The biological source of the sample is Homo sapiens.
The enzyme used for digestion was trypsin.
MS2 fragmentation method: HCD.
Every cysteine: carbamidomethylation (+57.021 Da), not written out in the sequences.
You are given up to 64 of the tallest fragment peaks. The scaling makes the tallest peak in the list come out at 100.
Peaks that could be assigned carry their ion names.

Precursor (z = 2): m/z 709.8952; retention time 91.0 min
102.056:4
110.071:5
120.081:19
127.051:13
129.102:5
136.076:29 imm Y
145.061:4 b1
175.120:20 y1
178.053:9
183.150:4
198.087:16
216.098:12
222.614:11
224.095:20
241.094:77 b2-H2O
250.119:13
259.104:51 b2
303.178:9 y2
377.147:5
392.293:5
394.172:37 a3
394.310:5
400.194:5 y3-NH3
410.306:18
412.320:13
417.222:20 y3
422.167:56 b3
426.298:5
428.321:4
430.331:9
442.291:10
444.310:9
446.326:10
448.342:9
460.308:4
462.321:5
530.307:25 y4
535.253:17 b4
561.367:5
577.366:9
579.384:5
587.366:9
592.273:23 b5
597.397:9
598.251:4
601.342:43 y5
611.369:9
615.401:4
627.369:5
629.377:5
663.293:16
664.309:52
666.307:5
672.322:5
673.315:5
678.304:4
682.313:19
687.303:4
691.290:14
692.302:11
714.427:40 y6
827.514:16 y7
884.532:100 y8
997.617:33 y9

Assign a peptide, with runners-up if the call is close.
- [Carbamyl]-TNYLGLLAINQR	high

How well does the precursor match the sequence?
With a calculated m/z of 709.8912, the error comes to +5.7 ppm.